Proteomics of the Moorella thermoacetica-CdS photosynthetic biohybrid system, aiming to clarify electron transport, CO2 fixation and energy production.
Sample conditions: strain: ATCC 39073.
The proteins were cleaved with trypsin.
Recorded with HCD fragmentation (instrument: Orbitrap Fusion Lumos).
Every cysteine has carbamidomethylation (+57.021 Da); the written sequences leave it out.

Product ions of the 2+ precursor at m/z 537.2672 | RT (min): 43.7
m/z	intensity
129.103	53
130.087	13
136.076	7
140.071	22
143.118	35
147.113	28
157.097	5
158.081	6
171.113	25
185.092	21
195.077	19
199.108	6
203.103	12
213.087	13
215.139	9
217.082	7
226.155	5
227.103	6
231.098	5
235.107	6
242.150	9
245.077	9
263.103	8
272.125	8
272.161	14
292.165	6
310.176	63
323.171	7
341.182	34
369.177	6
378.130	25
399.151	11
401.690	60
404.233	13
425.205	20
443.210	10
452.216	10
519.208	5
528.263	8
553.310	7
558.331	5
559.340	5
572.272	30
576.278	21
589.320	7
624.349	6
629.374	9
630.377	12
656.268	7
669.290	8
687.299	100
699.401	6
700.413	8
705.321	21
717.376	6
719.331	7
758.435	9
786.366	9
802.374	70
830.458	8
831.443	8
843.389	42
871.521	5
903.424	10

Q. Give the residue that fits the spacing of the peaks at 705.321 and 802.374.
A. The separation is 97.053, consistent with proline (P) at residue mass 97.053.

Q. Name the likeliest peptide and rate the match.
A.
* GLTPEGDWAK (99%)

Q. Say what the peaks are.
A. [(147.113, "y1"), (404.233, "y3"), (576.278, "y5"), (705.321, "y6"), (802.374, "y7"), (401.690, "y7^2"), (903.424, "y8"), (452.216, "y8^2"), (171.113, "b2"), (272.161, "b3"), (129.103, "y1-H2O"), (130.087, "y1-NH3"), (443.210, "y8-H2O^2"), (143.118, "a2"), (528.263, "prec-H2O^2"), (199.108, "internal-TP"), (215.139, "internal-LT"), (227.103, "internal-PE"), (399.151, "internal-PEGD"), (656.268, "internal-PEGDWA")]
Probable second peptide in the scan: ETGVDFDYK (2+), giving b2 231.098, y2 310.176, y3 425.205, y4 572.272, y5 687.299, y6 786.366, y7 843.389